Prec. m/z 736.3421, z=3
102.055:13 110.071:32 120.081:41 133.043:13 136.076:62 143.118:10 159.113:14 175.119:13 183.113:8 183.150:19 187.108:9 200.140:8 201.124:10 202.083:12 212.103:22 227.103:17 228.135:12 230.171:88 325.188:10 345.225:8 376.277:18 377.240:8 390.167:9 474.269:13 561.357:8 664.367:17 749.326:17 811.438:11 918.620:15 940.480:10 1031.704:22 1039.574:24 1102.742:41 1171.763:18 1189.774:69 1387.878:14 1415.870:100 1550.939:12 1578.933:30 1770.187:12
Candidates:
1. (+229.16)-FWTFETGC(+57.02)TVC(+57.02)DEGLR: 99%
Calculated mass: 2206.0026 Da
Precursor error: +0.8 ppm
Source protein: Procollagen-lysine,2-oxoglutarate 5-dioxygenase 1 (PLOD1, Q02809)
Position in protein: 260-275
Species: Homo sapiens
Neutral mass: 2206.004 Da
Fragment annotation:
102.055 13 imm E
110.071 32 unassigned
120.081 41 imm F
133.043 13 imm C(cam)
136.076 62 unassigned
143.118 10 unassigned
159.113 14 unassigned
175.119 13 y1
183.113 8 unassigned
183.150 19 unassigned
187.108 9 unassigned
200.140 8 unassigned
201.124 10 unassigned
202.083 12 unassigned
212.103 22 unassigned
227.103 17 unassigned
228.135 12 unassigned
230.171 88 intact tag
325.188 10 unassigned
345.225 8 y3
376.277 18 unassigned
377.240 8 b1
390.167 9 unassigned
474.269 13 y4
561.357 8 unassigned
664.367 17 b3
749.326 17 y6
811.438 11 b4
918.620 15 unassigned
940.480 10 b5
1031.704 22 unassigned
1039.574 24 unassigned
1102.742 41 unassigned
1171.763 18 unassigned
1189.774 69 unassigned
1387.878 14 unassigned
1415.870 100 unassigned
1550.939 12 unassigned
1578.933 30 unassigned
1770.187 12 unassigned

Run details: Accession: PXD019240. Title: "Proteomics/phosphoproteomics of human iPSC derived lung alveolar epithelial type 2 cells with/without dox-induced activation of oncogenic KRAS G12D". Sample organism: Homo sapiens. Conditions of this sample: strain: iPSC line with NKX2-1 GFP and SFTPC tdTomato reporters; material: iPSC-derived alveolar epithelial type 2 cells; genotype: doxycycline-inducible KRAS G12D in AAVS1; extract: whole proteome; tmt mix: doxycycline vs vehicle. Enzyme used for proteolysis: trypsin. Mass spectrometer: Q Exactive HF-X. The peak lists were processed by MaxQuant, which moves fragments of known charge to their 1+ m/z.